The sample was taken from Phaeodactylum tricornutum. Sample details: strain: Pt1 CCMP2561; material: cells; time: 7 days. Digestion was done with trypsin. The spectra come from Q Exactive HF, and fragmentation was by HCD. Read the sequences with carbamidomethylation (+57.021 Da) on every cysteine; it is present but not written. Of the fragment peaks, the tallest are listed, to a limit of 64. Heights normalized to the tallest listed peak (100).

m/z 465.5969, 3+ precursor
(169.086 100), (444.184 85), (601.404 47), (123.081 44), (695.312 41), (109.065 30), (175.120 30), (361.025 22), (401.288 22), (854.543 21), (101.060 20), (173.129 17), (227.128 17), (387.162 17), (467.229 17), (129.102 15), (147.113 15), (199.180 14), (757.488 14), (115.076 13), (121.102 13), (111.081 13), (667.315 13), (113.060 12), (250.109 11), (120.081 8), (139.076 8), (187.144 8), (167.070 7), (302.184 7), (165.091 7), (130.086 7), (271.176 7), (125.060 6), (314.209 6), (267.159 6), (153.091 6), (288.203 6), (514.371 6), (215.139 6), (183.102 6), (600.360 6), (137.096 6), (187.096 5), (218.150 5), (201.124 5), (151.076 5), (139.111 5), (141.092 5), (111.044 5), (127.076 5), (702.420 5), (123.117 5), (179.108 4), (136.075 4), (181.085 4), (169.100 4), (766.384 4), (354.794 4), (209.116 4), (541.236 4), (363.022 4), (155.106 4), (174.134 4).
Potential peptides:
1. RDDGPPGVSLLIR: 99%
Mass error: +0.8 ppm
Matched intensity: 36%
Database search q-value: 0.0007
Protein match: RRM domain-containing protein (PTTT1_LOCUS10935, A0A8J9X2J0)
Protein positions: 11-23
Measured neutral mass: 1393.769 Da
Assignments:
(169.086 100) unassigned, (444.184 85) b_4+, (601.404 47) y_5+, (123.081 44) unassigned, (695.312 41) b_7+, (109.065 30) unassigned, (175.120 30) y_1+, (361.025 22) unassigned, (401.288 22) y_3+, (854.543 21) y_8+, (101.060 20) unassigned, (173.129 17) unassigned, (227.128 17) unassigned, (387.162 17) b_3+, (467.229 17) unassigned, (129.102 15) unassigned, (147.113 15) unassigned, (199.180 14) unassigned, (757.488 14) y_7+, (115.076 13) unassigned, (121.102 13) unassigned, (111.081 13) unassigned, (667.315 13) a_7+, (113.060 12) unassigned, (250.109 11) unassigned, (120.081 8) unassigned, (139.076 8) unassigned, (187.144 8) unassigned, (167.070 7) unassigned, (302.184 7) unassigned, (165.091 7) unassigned, (130.086 7) unassigned, (271.176 7) y_2-NH3+, (125.060 6) unassigned, (314.209 6) int(SLL), (267.159 6) unassigned, (153.091 6) unassigned, (288.203 6) y_2+, (514.371 6) y_4+, (215.139 6) unassigned, (183.102 6) unassigned, (600.360 6) unassigned, (137.096 6) unassigned, (187.096 5) unassigned, (218.150 5) unassigned, (201.124 5) unassigned, (151.076 5) unassigned, (139.111 5) unassigned, (141.092 5) unassigned, (111.044 5) unassigned, (127.076 5) unassigned, (702.420 5) unassigned, (123.117 5) unassigned, (179.108 4) unassigned, (136.075 4) unassigned, (181.085 4) unassigned, (169.100 4) unassigned, (766.384 4) unassigned, (354.794 4) unassigned, (209.116 4) unassigned, (541.236 4) b_5+, (363.022 4) unassigned, (155.106 4) unassigned, (174.134 4) unassigned.